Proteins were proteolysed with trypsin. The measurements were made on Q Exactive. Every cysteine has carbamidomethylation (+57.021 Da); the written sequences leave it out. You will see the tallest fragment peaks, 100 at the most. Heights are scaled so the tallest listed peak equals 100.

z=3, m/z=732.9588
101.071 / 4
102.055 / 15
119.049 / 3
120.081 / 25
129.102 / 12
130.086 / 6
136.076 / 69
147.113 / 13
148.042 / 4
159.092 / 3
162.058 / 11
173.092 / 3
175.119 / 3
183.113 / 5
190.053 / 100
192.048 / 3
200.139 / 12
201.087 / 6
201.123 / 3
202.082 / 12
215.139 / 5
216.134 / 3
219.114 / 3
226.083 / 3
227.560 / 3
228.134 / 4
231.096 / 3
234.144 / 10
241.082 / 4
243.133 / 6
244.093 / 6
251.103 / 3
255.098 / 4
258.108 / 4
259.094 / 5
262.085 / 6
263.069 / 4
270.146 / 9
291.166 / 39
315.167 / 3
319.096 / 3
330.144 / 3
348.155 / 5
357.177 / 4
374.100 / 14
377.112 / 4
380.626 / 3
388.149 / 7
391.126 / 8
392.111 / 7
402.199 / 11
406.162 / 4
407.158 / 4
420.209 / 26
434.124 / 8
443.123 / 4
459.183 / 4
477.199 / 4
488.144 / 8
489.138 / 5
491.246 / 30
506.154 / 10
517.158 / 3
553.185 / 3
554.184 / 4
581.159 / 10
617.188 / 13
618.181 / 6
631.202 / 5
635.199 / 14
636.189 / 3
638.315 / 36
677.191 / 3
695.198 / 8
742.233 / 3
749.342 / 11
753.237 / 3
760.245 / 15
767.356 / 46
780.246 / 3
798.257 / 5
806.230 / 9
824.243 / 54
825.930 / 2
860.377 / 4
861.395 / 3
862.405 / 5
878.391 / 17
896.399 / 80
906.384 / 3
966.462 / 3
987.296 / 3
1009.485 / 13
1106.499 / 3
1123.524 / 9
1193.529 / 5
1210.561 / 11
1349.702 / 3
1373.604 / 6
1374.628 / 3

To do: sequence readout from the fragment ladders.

The precursor is at m/z 732.9588, its charge is 3+, and its neutral mass is 2195.855 Da.

Stepping through the y ions from the C-terminus, beginning from water plus a proton (19.018):
y1 147.113: +128.095 = K
y2 234.144: +87.031 = S
y3 291.166: +57.022 = G
y4 420.209: +129.043 = E
y5 491.246: +71.037 = A
y6 638.315: +147.069 = F
y7 767.356: +129.041 = E
y8 896.399: +129.043 = E
y9 1009.485: +113.086 = L/I
y10 1123.524: +114.039 = N
y11 1210.561: +87.037 = S
Difference between MH+ and the last y ion: 986.30 = an unread stretch

Beginning at a proton (1.007), read the b ions from the N-terminus:
b1 190.053: +189.046 = M(+15.99) with the terminal +42.01
b2 319.096: +129.043 = E
b3 434.124: +115.028 = D
b4 581.159: +147.035 = M(+15.99)
b5 695.198: +114.039 = N
b6 824.243: +129.045 = E

Joining the ladders at b 824.243 and y 1210.561: 163.07 = Y

Peptide: (+42.01)-M(+15.99)EDM(+15.99)NEYSNIEEFAEGSK | calculated mass: 2195.851 Da. The masses do not tell L from I, so that choice is not read from the ladders.

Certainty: 0.99
Assigned peaks: imm(E) 102.055 | imm(F) 120.081 | y1-H2O 129.102 | y1-NH3 130.086 | imm(Y) 136.076 | y1 147.113 | a1 162.058 | int(AE-CO) 173.092 | b1 190.053 | int(NI-CO) 200.139 | int(AE) 201.087 | int(SN) 202.082 | int(IE-CO) 215.139 | y2-H2O 216.134 | int(FA) 219.114 | int(NE-H2O) 226.083 | int(NI) 228.134 | int(EE-CO) 231.096 | y2 234.144 | int(EE-H2O) 241.082 | int(IE) 243.133 | int(NE) 244.093 | int(YS) 251.103 | b2-CH4SO 255.098 | int(AEG) 258.108 | int(EE) 259.094 | int(M(+15.99)N) 262.085 | int(DM(+15.99)) 263.069 | y3 291.166 | int(SNI) 315.167 | b2 319.096 | int(EFA-H2O) 330.144 | int(EFA) 348.155 | int(NIE) 357.177 | int(EDM(+15.99)-H2O) 374.100 | int(DM(+15.99)N) 377.112 | int(EEF-H2O) 388.149 | int(M(+15.99)NE) 391.126 | int(EDM(+15.99)) 392.111 | y4-H2O 402.199 | int(EEF) 406.162 | int(NEY) 407.158 | y4 420.209 | b3 434.124 | int(EEFA) 477.199 | y5 491.246 | int(EDM(+15.99)N) 506.154 | b4-CH4SO 517.158 | b4 581.159 | b5-CH4SO 631.202 | y6 638.315 | b5-H2O 677.191 | b5 695.198 | y7-H2O 749.342 | b6-CH4SO 760.245 | y7 767.356 | b6-H2O 806.230 | b6 824.243 | y8-H2O 878.391 | y8 896.399 | y9 1009.485 | y10-NH3 1106.499 | y10 1123.524 | y11-NH3 1193.529 | y11 1210.561